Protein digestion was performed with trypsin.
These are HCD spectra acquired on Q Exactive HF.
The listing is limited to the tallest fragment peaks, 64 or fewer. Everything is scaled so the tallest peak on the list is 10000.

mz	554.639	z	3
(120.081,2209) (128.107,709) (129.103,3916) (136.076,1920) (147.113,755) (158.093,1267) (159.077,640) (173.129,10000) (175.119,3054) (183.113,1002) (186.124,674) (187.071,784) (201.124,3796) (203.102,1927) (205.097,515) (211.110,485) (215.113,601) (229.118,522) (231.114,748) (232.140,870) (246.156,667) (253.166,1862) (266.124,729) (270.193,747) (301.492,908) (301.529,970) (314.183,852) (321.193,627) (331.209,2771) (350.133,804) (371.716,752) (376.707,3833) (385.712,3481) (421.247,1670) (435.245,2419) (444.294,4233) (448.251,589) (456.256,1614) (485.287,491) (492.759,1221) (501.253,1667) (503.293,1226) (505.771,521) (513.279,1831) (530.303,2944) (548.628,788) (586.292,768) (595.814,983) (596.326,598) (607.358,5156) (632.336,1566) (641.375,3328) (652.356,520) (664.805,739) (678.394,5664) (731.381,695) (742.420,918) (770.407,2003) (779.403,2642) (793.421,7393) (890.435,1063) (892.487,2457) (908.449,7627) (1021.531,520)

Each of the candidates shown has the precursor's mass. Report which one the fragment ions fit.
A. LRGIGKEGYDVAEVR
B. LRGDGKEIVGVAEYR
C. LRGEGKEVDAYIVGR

Option C: LRGEGKEVDAYIVGR. b and y ions with a match: 3 for A, 5 for B and 17 for C.

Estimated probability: 0.99
Fragment matches:
793.421	y7
678.394	y6
607.358	y5
444.294	y4
376.707	b7-H2O++
201.124	EV-CO internal
385.712	b7++
641.375	b6
175.119	y1
331.209	y3
892.487	y8
435.245	b8++
136.076	imm(Y)
253.166	b2-NH3
513.279	b5
456.256	b4
158.093	y1-NH3
492.759	b9++
232.140	y2
314.183	y3-NH3
350.133	DAY internal
548.628	prec-H2O+++
187.071	GE internal
270.193	b2
186.124	GK internal
159.077	GE-CO internal
321.193	b6++
215.113	y2-NH3
229.118	EV internal
1021.531	y9
485.287	a5
211.110	EV-H2O internal